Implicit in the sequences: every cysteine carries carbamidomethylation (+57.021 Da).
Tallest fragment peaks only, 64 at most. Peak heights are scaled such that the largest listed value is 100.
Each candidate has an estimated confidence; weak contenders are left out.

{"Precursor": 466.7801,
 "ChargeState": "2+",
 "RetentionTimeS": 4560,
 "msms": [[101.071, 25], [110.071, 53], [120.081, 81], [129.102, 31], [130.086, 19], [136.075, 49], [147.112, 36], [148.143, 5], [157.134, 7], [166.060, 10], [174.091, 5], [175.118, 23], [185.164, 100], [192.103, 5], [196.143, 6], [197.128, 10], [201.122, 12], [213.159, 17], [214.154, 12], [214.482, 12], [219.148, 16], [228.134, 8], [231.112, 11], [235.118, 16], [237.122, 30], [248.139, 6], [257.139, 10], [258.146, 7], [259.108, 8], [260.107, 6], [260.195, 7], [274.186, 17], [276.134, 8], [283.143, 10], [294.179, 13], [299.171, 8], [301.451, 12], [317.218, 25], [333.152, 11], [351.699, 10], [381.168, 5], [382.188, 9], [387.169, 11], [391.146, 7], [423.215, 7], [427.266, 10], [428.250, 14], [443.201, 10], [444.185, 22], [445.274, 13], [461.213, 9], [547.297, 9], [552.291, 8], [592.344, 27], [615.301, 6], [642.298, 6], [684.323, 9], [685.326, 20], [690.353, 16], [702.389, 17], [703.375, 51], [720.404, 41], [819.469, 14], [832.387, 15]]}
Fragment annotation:
y1 +K 147.112
y2 +L 260.195
y3 +G 317.218
y4 +Q 445.274
y5 +F 592.344
y6 +Q 720.404
y7 +V 819.469
b2 +LV 213.159
y1-H2O 129.102
y1-NH3 130.086
y4-H2O 427.266
y4-NH3 428.250
y6-NH3 703.375
a2 185.164
int. QGL 299.171
int. FQG 333.152
int. QFQG 461.213
imm Q 101.071
imm F 120.081
Leading candidate: LVQFQGLK (99%)
Mods: none; Molecular formula: C44H73N11O11; Calculated mass: 931.5491 Da; Mass error: -3.7 ppm; Explained intensity: 48%; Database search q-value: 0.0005; From protein: Legumain (LGMN, A0A0B8RSP0)

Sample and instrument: Sample organism: Sus scrofa domesticus. Proteolysis was carried out with trypsin. Spectra were recorded on Q Exactive HF using HCD fragmentation.